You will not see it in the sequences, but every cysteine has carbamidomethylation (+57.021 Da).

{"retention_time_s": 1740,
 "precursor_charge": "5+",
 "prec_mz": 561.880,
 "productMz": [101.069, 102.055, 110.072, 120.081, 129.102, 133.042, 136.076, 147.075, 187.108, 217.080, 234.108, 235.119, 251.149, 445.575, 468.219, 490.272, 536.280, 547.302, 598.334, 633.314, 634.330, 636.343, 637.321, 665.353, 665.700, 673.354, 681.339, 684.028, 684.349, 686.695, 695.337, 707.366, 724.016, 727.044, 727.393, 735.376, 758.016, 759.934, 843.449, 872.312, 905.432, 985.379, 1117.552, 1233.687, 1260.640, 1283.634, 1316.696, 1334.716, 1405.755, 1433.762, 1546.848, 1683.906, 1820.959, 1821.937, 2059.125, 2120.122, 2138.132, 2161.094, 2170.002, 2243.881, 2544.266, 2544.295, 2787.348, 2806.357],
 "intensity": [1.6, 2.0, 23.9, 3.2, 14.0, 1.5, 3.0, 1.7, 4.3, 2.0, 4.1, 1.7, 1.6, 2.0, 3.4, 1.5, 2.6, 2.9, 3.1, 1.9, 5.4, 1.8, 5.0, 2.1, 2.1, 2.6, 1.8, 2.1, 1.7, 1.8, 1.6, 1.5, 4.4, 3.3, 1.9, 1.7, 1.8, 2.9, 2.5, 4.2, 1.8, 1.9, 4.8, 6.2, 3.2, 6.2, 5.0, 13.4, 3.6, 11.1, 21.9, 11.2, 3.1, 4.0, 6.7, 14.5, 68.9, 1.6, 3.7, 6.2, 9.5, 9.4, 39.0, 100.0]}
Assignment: YRSKTSNRPLMVIHHLDECPHSQ - 90%
Modifications: only the fixed ones | Calculated monoisotopic mass: 2804.3599 Da | Residues the ladder does not order: Y1-T5, S6-M11, D17-C19, P20-H21
Peaks accounted for: 147.075 = y1 | 234.108 = y2 | 468.219 = y4 | 872.312 = y7 | 2170.002 = y18 | 724.016 = y18^3 | 636.343 = b5 | 1334.716 = b11 | 445.575 = b11^3 | 1433.762 = b12 | 1546.848 = b13 | 1683.906 = b14 | 1820.959 = b15 | 217.080 = y2-17 | 1316.696 = b11-18 | 2161.094 = b18-17 | 101.069 = imm Q | 102.055 = imm E | 110.072 = imm H | 133.042 = imm C(cam) | 136.076 = imm Y

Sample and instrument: The sample was taken from Mus musculus. The study asks whether raised plasma GLP-1 and PYY after bariatric surgery come from changes in gut hormone production. Peptides were profiled in stomach, intestinal regions and pancreas of mice after vertical sleeve gastrectomy or sham surgery. Sample details: extract: 80% acetonitrile supernatant, HLB solid phase extraction, reduced and alkylated peptides. Proteolytic digestion was not part of the sample preparation. Analysis was carried out on Q Exactive.